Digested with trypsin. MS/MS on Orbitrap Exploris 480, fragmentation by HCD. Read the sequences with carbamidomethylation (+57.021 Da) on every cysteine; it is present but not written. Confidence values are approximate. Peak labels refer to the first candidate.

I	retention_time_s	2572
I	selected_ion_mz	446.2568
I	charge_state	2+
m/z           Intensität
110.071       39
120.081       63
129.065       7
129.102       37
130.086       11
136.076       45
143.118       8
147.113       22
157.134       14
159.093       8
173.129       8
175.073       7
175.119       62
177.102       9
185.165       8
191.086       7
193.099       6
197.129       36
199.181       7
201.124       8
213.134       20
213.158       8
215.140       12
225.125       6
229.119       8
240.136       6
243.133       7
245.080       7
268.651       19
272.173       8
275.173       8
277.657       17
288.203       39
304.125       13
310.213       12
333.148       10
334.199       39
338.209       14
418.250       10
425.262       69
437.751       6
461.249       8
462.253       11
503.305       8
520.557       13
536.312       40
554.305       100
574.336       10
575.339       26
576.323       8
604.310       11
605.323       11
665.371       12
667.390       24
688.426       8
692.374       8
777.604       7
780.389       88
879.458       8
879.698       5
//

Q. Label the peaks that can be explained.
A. 175.12: y1 +R | 288.20: y2 +L | 425.26: y3 +H | 554.31: y4 +E | 277.66: y4^2 | 667.39: y5 +I | 334.20: y5^2 | 225.13: b2 +(pyro)-QL | 338.21: b3 +I | 604.31: b5 +EH | 268.65: y4-H2O^2 | 197.13: a2 | 310.21: a3 | 215.14: internal-IE-CO | 243.13: internal-IE | 110.07: imm. H

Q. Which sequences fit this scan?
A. (pyro)-QLIEHLR
Estimated confidence: 99%
Also possible: none in contention

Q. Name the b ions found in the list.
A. b2, b3 and b5.